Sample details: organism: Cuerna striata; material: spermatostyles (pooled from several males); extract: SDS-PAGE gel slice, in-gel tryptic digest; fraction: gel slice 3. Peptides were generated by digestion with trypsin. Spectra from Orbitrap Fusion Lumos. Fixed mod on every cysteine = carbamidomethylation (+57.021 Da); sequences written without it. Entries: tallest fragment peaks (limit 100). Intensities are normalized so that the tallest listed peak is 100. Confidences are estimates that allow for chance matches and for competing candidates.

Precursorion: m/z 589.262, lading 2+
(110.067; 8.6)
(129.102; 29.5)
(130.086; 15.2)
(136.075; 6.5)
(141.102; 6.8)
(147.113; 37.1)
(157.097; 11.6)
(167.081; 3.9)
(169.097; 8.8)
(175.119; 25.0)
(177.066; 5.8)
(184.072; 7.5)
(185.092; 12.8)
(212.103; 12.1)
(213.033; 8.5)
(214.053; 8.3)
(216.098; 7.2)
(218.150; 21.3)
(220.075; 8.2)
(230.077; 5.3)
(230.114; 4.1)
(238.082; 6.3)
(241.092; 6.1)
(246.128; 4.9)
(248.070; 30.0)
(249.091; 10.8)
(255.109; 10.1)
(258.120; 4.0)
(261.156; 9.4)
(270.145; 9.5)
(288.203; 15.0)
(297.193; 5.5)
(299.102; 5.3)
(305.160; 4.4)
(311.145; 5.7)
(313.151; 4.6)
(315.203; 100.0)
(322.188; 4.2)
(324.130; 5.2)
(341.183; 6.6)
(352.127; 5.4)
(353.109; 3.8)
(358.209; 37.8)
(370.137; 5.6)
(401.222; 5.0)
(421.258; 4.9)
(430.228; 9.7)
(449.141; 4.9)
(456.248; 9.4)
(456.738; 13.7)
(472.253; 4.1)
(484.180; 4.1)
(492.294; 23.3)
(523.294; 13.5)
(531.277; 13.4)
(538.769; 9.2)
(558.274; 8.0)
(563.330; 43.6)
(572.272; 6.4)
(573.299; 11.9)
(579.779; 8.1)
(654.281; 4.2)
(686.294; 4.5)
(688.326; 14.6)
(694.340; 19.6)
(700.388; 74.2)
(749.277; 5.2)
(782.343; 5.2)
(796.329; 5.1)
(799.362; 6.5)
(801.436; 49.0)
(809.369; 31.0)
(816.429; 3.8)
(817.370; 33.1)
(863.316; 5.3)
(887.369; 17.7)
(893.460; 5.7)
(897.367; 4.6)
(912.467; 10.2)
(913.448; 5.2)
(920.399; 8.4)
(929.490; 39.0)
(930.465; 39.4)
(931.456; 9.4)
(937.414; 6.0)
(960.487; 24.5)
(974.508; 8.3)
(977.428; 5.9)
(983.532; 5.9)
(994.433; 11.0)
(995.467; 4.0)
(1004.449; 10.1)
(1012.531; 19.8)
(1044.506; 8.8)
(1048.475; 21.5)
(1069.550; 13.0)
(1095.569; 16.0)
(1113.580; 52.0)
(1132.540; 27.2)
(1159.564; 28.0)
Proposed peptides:
1) SCLEDTNPNK [very strong]
Monoisotopic mass: 1176.5081 Da | Intensity explained: 17% | Cleavages seen: 8 of 9 | Order not shown by the fragments: S1-C2
What each peak is: y1 (147.113); y2 (261.156); y3 (358.209); y4 (472.253); y5 (573.299); y6 (688.326); y7 (817.370); b2 (248.070); y1-H2O (129.102); y1-NH3 (130.086); y3-NH3 (341.183); y7-H2O (799.362); a2 (220.075)
Probably mixed in: TM[Oxidation]QTHAAVFR (2+), giving y1 (175.119); b2 (249.091); y2 (322.188); y3 (421.258); y4 (492.294); y5 (563.330); b6 (686.294); y6 (700.388); y7 (801.436); y8 (929.490)